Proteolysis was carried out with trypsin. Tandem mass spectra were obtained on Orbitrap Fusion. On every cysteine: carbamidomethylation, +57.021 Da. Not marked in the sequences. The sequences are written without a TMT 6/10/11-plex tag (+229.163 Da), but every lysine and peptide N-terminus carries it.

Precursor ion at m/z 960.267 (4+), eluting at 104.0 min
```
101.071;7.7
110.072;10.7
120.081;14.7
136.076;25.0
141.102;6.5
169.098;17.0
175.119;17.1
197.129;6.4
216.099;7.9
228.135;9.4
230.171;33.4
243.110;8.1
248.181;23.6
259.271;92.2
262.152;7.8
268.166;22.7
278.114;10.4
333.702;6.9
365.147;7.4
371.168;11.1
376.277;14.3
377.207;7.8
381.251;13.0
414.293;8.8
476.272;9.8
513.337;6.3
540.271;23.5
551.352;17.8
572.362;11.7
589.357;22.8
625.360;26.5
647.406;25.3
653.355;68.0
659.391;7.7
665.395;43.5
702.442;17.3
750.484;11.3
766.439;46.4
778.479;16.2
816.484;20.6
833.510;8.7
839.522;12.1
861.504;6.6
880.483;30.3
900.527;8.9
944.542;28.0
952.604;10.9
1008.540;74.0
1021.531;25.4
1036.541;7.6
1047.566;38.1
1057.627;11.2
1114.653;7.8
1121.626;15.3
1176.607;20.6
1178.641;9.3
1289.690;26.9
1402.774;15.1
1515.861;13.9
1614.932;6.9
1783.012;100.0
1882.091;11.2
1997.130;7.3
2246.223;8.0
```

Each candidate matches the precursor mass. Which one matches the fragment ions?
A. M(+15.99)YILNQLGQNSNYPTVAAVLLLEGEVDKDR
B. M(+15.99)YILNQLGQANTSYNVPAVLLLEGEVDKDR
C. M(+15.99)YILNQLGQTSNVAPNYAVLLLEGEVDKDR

B.

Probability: 0.99
Annotation: 101.071 immonium Q; 136.076 immonium Y; 141.102 internal PA-CO; 169.098 internal PA; 175.119 y(1); 197.129 internal VP; 216.099 internal NT; 228.135 internal LN; 230.171 cleaved tag; 243.110 internal NQ; 268.166 internal VPA; 278.114 internal YN; 365.147 internal SYN; 371.168 internal GQAN; 377.207 b(1); 381.251 internal PAVL; 476.272 b(2)-CH4SO; 540.271 b(2); 572.362 internal VDK; 589.357 b(3)-CH4SO; 625.360 a(3); 647.406 y(3); 653.355 b(3); 702.442 b(4)-CH4SO; 766.439 b(4); 816.484 b(5)-CH4SO; 861.504 y(5); 880.483 b(5); 944.542 b(6)-CH4SO; 1008.540 b(6); 1047.566 y(7); 1057.627 b(7)-CH4SO; 1114.653 b(8)-CH4SO; 1121.626 b(7); 1176.607 y(8); 1178.641 b(8); 1289.690 y(9); 1402.774 y(10); 1515.861 y(11); 1614.932 y(12); 1783.012 y(14); 1882.091 y(15); 2246.223 y(18)